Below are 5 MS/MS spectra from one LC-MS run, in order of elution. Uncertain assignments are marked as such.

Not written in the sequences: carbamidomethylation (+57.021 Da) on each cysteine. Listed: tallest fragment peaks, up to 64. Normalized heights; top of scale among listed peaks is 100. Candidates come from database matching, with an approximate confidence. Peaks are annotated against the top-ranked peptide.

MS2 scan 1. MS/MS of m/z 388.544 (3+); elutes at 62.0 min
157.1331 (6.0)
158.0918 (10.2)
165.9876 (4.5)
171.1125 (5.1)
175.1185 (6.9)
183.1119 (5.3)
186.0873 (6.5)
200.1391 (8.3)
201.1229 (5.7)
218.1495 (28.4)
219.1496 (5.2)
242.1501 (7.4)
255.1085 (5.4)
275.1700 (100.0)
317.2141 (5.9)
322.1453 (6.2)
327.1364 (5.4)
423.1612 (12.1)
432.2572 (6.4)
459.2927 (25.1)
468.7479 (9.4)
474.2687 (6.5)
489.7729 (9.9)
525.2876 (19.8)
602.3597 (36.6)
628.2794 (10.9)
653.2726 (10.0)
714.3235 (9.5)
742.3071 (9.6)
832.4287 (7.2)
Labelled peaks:
m/z 218.1495: y2+
m/z 275.1700: y3+
m/z 459.2927: y5+
m/z 432.2572: y8++
m/z 489.7729: y9++
m/z 525.2876: y10++
m/z 186.0873: b2+
m/z 200.1391: y2-H2O+
m/z 201.1229: y2-NH3+
m/z 158.0918: a2+
m/z 171.1125: internal IG
m/z 242.1501: internal AIG
Sequence: NADRFTAIGAK
Certainty: almost certain, 98%
Modified residues: none
Share of listed intensity explained: 59%
Precursor neutral mass: 1162.610 Da
Order not shown by the fragments: R4-T6, A7-I8, A10-K11

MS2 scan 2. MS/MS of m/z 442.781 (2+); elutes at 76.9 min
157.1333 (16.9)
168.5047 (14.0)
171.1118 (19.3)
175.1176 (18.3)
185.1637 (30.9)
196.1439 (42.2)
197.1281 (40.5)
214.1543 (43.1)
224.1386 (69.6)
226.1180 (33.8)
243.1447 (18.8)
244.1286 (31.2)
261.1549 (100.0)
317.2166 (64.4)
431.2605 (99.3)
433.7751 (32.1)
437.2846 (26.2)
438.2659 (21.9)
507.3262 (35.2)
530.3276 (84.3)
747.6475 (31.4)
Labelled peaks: no ion series assigned
Sequence: no confident match
Precursor neutral mass: 883.547 Da

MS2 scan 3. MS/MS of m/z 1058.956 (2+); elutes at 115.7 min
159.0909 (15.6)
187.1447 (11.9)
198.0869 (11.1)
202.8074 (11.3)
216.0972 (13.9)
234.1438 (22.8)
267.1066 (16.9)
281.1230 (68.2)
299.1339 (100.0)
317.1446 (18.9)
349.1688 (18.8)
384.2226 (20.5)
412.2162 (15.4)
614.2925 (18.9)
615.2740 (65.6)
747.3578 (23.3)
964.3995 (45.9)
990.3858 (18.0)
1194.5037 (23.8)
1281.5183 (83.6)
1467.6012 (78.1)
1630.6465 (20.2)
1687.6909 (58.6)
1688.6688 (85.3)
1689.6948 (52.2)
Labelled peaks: no ion series assigned
Sequence: none found
Precursor neutral mass: 2115.897 Da

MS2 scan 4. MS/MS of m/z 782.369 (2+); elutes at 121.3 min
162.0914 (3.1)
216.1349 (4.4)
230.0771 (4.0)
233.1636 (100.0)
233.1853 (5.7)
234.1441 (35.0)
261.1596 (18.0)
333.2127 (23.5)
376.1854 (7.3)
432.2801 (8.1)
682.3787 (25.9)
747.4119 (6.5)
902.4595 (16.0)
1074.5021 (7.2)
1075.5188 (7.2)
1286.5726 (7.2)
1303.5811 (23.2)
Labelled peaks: no ion series assigned
Sequence: no reliable match
Precursor neutral mass: 1562.723 Da

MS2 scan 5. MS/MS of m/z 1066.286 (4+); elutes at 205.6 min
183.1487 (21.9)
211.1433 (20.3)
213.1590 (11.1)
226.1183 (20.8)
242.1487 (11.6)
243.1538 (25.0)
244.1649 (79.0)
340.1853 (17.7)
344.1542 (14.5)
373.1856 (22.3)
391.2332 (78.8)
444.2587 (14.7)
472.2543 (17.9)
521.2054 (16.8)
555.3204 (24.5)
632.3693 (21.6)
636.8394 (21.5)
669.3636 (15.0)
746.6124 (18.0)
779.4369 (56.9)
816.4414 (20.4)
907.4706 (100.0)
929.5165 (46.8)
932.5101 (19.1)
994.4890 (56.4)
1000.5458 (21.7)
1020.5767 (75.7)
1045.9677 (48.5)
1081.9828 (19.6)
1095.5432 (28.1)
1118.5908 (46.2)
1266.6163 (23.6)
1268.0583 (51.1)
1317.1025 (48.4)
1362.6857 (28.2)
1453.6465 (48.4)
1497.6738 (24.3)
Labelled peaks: no ion series assigned
Sequence: none found
Precursor neutral mass: 4261.115 Da

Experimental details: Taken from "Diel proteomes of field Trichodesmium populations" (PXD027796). Field populations of the nitrogen-fixing cyanobacterium Trichodesmium were sampled over a diel cycle in the subtropical Atlantic to follow day-night oscillations of the proteome. Colonies were collected in biological triplicate at several time points, and the study asks how photosynthesis and nitrogen fixation can occur together during the day. Sample conditions: organism: Trichodesmium; material: colonies of mixed morphology; setting: open ocean surface, subtropical Atlantic; extract: SDS protein extract, tryptic digest. Digestion: trypsin. Acquisition was done on Q Exactive HF.